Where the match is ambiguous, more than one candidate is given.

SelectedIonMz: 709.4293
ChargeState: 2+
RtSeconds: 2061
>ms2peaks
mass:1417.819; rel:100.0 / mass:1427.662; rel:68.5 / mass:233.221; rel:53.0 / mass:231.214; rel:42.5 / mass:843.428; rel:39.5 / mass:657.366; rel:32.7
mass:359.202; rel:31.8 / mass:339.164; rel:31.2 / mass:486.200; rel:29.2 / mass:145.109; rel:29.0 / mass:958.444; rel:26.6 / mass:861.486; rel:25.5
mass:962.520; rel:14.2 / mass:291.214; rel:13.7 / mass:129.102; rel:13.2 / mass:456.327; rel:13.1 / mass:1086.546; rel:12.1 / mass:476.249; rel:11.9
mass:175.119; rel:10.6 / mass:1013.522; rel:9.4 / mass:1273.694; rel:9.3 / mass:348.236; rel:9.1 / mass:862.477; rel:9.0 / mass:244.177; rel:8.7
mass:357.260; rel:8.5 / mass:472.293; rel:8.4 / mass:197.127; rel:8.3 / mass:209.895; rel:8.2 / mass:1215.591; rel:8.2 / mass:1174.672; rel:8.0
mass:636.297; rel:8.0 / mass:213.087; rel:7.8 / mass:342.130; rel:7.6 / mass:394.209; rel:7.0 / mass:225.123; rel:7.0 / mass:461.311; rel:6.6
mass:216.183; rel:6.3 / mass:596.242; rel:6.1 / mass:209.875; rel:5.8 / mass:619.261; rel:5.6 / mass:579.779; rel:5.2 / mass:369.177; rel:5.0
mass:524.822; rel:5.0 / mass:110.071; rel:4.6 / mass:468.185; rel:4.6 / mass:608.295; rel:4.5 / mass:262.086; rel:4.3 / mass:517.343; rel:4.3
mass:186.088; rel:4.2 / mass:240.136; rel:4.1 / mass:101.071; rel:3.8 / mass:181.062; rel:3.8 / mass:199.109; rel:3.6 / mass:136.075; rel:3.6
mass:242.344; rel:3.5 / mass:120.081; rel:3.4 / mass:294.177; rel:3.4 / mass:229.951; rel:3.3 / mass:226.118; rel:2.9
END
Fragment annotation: 145.109 whole tag, 216.183 a1, 244.177 b1, 291.214 y1, 348.236 y2, 357.260 b2, 456.327 b3, 461.311 y3, 861.486 y7, 962.520 y8, 1174.672 y10
Best candidate: [+144.1021]-VLVTPTSDLGK[+144.1021]
Conf.: 90%
Alternative assignments: none close
Formula: C58[13C]6H112N14[15N]2O19
Share of listed intensity explained: 17%
Bond coverage: 7 of 10
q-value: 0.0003
Measured neutral mass: 1416.844 Da
Order not shown by the fragments: P5-D8

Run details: Species in the dataset: Triticum aestivum and Triticum turgidum subsp. durum. Sample conditions: material: wholemeal flour (grain); extract: total extractable protein (50% 1-propanol, Tris-HCl, DTT), tryptic peptides; itraq mix: control cultivar (114, 116) and ATI-silenced line (115, 117). The protease used was trypsin. Mass spectrometer used: Q Exactive HF.